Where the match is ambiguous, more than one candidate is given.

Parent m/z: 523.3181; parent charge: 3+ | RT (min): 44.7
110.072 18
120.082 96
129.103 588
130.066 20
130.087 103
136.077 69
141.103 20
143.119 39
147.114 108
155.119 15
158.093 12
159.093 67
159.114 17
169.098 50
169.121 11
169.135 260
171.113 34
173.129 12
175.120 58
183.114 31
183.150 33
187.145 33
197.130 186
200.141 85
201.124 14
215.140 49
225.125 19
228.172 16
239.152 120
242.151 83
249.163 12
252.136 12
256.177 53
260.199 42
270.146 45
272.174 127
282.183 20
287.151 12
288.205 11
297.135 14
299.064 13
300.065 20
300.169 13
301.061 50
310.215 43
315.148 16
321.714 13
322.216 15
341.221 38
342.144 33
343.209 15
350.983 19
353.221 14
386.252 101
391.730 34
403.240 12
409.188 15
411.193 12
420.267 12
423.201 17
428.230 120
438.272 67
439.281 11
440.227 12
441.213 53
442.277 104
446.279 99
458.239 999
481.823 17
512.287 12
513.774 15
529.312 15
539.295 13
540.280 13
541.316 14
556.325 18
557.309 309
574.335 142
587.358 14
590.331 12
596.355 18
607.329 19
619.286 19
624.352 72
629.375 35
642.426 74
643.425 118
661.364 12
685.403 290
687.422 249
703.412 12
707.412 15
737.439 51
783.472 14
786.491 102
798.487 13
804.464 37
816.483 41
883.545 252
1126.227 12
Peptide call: VRSDVKPVIQWLK (99%)
Elemental formula: C73H122N20O18; Theoretical neutral mass: 1566.9246 Da; Bond coverage: 11 of 12; Stretches of unproven order: V1-R2
Peak annotations:
- 147.114: y1
- 260.199: y2
- 446.279: y3
- 574.335: y4
- 687.422: y5
- 786.491: y6
- 883.545: y7
- 442.277: y7²⁺
- 256.177: b2
- 343.209: b3
- 458.239: b4
- 557.309: b5
- 685.403: b6
- 391.730: b7²⁺
- 129.103: y1-H2O
- 130.087: y1-NH3
- 556.325: y4-H2O
- 239.152: b2-NH3
- 120.082: b2-NH3²⁺
- 440.227: b4-H2O
- 441.213: b4-NH3
- 539.295: b5-H2O
- 540.280: b5-NH3
- 529.312: a5
- 169.135: internal PV-CO
- 197.130: internal PV
- 228.172: internal VK
- 242.151: internal IQ
- 287.151: internal QW-CO
- 310.215: internal PVI
- 315.148: internal QW
- 341.221: internal VIQ
- 428.230: internal IQW
- 438.272: internal PVIQ
- 541.316: internal IQWL
- 624.352: internal PVIQW
- 737.439: internal PVIQWL
- 159.093: imm. W

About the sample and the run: Source species: Homo sapiens. Proteins were subjected to digestion with trypsin. Frag. method: HCD.